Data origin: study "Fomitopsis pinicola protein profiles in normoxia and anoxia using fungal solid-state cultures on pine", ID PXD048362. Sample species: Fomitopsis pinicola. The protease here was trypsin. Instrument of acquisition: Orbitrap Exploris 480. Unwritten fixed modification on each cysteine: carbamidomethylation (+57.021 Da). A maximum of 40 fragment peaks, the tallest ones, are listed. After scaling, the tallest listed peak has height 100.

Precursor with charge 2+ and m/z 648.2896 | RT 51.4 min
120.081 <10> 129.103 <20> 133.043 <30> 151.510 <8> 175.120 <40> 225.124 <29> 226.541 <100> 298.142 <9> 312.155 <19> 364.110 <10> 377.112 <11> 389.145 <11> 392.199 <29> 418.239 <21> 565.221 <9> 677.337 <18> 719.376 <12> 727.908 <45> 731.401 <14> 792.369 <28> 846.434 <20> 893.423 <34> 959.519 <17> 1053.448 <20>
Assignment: [Acetyl]-SLCTDCVSGVR
How sure: high
Formula: C50H86N16O20S2
Share of listed intensity explained: 41%
Bonds covered: 6 of 10
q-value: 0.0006
Order taken from the database: S1-L2, C6-V7, S8-V10
Annotated peaks:
y1+ 175.120
y4+ 418.239
y6+ 677.337
y7+ 792.369
y8+ 893.423
y9+ 1053.448
b2-H2O+ 225.124
internal CTD 377.112
immonium C(cam) 133.043